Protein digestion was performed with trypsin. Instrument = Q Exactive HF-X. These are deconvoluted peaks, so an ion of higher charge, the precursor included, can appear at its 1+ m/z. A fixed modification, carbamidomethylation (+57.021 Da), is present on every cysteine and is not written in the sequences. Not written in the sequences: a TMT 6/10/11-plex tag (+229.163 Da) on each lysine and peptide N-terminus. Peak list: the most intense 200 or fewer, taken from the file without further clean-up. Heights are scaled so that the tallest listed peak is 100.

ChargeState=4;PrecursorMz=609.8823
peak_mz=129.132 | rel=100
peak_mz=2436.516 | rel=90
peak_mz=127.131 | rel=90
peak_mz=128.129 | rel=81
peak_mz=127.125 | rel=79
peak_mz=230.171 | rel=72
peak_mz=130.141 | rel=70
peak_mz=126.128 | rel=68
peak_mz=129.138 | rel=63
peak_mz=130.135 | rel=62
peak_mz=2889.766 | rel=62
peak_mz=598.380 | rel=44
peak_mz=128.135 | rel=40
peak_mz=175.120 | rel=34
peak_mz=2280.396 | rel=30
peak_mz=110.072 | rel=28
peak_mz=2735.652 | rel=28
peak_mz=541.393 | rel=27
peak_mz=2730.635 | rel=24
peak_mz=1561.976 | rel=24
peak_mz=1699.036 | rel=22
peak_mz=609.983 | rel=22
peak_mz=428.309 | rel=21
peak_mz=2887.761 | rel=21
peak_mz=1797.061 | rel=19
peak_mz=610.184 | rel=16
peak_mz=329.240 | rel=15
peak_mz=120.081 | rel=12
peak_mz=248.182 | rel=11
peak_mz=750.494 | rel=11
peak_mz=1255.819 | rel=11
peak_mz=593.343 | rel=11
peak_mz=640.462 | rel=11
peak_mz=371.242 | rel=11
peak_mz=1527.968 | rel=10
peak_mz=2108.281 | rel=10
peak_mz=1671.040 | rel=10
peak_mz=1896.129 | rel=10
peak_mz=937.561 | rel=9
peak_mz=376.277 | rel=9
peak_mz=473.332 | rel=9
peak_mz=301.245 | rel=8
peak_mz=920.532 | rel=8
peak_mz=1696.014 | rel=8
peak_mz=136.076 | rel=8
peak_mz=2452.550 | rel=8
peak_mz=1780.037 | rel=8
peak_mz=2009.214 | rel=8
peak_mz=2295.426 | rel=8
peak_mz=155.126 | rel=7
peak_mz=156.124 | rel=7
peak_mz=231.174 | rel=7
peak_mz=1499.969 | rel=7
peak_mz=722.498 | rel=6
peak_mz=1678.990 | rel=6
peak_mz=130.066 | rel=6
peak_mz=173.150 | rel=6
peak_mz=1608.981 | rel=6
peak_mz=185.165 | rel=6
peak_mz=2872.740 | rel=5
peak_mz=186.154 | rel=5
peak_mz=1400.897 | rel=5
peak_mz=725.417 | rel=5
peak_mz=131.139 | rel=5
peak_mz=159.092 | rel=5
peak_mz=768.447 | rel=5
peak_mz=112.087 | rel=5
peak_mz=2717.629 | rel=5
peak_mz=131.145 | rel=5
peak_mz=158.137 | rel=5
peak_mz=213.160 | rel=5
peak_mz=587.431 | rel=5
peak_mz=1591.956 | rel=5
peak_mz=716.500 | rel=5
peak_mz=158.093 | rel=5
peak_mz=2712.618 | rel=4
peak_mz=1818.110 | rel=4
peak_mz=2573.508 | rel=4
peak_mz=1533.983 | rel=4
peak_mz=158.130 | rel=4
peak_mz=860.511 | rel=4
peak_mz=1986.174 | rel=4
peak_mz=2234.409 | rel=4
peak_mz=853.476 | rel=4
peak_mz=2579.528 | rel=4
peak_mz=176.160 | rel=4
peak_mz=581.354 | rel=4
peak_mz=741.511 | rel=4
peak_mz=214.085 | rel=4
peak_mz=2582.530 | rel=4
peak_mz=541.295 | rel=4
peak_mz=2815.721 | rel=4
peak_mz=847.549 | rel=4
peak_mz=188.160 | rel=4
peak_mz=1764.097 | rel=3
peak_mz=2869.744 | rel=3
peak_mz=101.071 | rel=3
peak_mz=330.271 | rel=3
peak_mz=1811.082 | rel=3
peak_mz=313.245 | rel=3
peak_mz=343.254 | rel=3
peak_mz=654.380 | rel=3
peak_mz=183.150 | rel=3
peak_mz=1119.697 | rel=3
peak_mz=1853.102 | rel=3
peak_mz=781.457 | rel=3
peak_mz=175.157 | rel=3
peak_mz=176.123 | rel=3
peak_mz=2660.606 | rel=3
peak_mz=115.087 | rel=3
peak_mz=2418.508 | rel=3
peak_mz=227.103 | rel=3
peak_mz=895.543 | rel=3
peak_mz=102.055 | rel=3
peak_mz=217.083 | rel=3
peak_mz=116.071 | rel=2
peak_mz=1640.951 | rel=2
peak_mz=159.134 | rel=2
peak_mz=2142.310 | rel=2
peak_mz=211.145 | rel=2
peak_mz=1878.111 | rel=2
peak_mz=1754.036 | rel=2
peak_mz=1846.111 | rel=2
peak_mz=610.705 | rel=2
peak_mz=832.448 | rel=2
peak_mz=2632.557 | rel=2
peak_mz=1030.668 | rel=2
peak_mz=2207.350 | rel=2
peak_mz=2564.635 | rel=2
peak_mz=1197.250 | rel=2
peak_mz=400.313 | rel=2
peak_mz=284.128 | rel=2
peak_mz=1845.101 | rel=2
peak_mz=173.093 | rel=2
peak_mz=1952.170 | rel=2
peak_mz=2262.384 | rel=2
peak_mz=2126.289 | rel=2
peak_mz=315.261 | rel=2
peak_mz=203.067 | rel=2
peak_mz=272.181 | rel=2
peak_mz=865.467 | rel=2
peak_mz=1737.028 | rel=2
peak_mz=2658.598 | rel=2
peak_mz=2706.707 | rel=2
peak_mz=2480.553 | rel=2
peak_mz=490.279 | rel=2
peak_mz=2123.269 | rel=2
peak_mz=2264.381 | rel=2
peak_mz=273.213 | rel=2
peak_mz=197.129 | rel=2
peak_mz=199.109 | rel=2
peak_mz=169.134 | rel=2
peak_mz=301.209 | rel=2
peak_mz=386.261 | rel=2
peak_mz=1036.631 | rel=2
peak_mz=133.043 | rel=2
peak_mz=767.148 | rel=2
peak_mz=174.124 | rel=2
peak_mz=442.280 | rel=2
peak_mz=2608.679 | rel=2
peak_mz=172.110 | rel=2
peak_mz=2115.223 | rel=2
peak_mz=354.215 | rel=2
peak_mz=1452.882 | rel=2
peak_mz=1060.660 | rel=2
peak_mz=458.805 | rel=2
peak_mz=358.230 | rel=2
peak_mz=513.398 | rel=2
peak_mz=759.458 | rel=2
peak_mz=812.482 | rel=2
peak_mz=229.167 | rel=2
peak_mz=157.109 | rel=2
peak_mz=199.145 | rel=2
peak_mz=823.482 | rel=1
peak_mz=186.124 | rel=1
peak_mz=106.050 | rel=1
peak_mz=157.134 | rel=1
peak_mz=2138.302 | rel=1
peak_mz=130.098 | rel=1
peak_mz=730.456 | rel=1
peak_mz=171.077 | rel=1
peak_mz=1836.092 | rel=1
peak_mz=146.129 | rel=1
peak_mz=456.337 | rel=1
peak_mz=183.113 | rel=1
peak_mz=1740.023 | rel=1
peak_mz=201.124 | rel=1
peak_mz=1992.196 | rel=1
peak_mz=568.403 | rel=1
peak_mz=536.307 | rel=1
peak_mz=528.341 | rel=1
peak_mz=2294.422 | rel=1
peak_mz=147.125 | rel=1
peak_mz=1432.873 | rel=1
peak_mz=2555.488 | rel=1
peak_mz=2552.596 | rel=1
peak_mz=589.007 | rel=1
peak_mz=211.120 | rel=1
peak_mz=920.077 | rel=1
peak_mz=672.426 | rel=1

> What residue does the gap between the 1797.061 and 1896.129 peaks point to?
A gap of 99.068 fits valine (V), residue mass 99.068.

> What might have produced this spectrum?
- VVLVTSGGTKVPLEARPVR | 99%

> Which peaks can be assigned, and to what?
175.120 is y1 | 371.242 is y3 | 186.124 is y3²⁺ | 598.380 is y5 | 937.561 is y8 | 1036.631 is y9 | 1608.981 is y13 | 1696.014 is y14 | 1797.061 is y15 | 1896.129 is y16 | 2009.214 is y17 | 2108.281 is y18 | 329.240 is b1 | 428.309 is b2 | 541.393 is b3 | 640.462 is b4 | 741.511 is b5 | 1400.897 is b10 | 1499.969 is b11 | 920.077 is b14²⁺ | 157.109 is y1-H2O | 158.093 is y1-NH3 | 354.215 is y3-NH3 | 581.354 is y5-NH3 | 823.482 is y7-NH3 | 920.532 is y8-NH3 | 1591.956 is y13-NH3 | 1678.990 is y14-NH3 | 1780.037 is y15-NH3 | 1878.111 is y16-H2O | 1992.196 is y17-NH3 | 301.245 is a1 | 400.313 is a2 | 513.398 is a3 | 2436.516 is prec | 102.055 is Imm-E | 112.087 is Imm-R-NH3 | 230.171 is intact tag | 126.128 is reporter | 127.125 is reporter | 127.131 is reporter | 128.129 is reporter | 128.135 is reporter | 129.132 is reporter | 129.138 is reporter | 130.135 is reporter | 130.141 is reporter | 131.139 is reporter | 131.145 is reporter | 176.123 is y1 isotope | 231.174 is intact tag isotope

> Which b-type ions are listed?
b1, b2, b3, b4, b5, b10, b11 and b14.

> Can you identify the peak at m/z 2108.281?
m/z 2108.281, ion y18, the last 18 residues (VLVTSGGTKVPLEARPVR), charge 1+.

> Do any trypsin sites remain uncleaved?
1 skipped, after K10.